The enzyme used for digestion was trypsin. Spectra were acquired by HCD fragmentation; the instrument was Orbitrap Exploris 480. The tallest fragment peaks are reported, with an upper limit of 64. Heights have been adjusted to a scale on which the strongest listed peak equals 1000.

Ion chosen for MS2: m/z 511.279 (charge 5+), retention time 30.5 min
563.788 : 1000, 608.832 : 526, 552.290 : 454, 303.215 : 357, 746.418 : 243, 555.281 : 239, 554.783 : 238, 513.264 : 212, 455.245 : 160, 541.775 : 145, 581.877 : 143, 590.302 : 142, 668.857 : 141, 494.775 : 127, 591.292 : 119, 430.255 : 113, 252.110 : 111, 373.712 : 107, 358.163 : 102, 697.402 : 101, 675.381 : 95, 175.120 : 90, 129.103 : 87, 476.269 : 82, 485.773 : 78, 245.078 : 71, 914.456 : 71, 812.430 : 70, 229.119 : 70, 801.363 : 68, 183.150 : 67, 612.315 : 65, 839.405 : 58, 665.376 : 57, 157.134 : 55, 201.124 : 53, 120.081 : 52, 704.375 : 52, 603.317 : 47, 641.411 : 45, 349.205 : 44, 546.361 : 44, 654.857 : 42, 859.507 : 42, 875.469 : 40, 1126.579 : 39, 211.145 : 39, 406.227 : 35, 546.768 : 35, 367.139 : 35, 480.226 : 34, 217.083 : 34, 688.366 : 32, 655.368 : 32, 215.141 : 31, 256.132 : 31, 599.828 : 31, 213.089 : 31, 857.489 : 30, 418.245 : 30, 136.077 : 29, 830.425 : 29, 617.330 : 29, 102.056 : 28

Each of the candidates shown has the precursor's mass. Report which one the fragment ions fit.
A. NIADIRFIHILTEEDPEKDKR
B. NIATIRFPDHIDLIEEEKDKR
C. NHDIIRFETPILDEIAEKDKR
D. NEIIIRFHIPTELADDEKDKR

Answer: C

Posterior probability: 0.99
Fragment matches:
102.056  imm. E
120.081  imm. F
175.120  y(1)
183.150  int(PI-CO)
201.124  int(DI-CO)
211.145  int(PI)
217.083  int(DE-CO)
229.119  int(DI)
245.078  int(DE)
252.110  b(2)
303.215  y(2)
358.163  int(LDE)
367.139  b(3)
373.712  y(6)^2
406.227  y(10)^3
418.245  y(3)
430.255  y(7)^2
476.269  y(12)^3
480.226  b(4)
485.773  y(8)-H2O^2
494.775  y(8)^2
513.264  b(8)^2
552.290  y(9)^2
554.783  b(9)-H2O^2
555.281  b(9)-H2O^2 iso1
563.788  b(9)^2
599.828  y(10)-H2O^2
608.832  y(10)^2
612.315  b(10)^2
665.376  y(11)^2
668.857  b(11)^2
675.381  y(5)
746.418  y(6)
859.507  y(7)